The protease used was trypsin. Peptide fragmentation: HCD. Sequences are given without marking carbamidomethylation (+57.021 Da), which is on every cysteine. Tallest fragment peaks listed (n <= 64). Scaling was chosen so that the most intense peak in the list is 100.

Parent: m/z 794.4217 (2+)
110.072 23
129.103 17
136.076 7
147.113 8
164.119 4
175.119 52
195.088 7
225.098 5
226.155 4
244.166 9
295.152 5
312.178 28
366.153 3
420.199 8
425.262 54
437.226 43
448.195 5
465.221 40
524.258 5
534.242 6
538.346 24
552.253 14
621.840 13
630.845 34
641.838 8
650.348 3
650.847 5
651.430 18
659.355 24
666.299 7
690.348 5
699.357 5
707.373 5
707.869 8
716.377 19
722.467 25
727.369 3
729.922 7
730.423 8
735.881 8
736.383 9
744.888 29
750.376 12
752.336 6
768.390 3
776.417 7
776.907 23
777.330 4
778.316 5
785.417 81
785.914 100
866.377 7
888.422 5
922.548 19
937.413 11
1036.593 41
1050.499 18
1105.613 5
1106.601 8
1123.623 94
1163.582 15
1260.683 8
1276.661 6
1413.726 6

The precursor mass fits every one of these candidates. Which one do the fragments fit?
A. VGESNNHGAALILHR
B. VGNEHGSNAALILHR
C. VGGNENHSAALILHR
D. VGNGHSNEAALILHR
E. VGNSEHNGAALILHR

D, i.e. VGNGHSNEAALILHR.

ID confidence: very high, 99%
Explained peaks:
- y(1)+, 175.119
- y(2)+, 312.178
- y(3)+, 425.262
- y(4)+, 538.346
- y(5)+, 651.430
- y(6)+, 722.467
- y(8)+, 922.548
- y(9)+, 1036.593
- y(10)+, 1123.623
- y(11)+, 1260.683
- y(11)++, 630.845
- y(12)++, 659.355
- y(13)++, 716.377
- y(14)++, 744.888
- b(5)+, 465.221
- b(6)+, 552.253
- b(7)+, 666.299
- b(9)+, 866.377
- b(10)+, 937.413
- b(11)+, 1050.499
- b(12)+, 1163.582
- b(13)+, 1276.661
- b(14)+, 1413.726
- b(14)++, 707.373
- y(2)-NH3+, 295.152
- y(10)-H2O+, 1105.613
- y(10)-NH3+, 1106.601
- y(11)-H2O++, 621.840
- y(12)-H2O++, 650.348
- y(12)-NH3++, 650.847
- y(13)-NH3++, 707.869
- y(14)-H2O++, 735.881
- b(5)-NH3+, 448.195
- b(6)-H2O+, 534.242
- b(8)-H2O+, 777.330
- b(8)-NH3+, 778.316
- a(2)+, 129.103
- a(5)+, 437.226
- a(6)+, 524.258
- p-H2O++, 785.417
- p-NH3++, 785.914
- GH internal, 195.088
- HS internal, 225.098
- GNGH internal, 366.153
- imm H, 110.072
- y(14)-H2O++ isotope, 736.383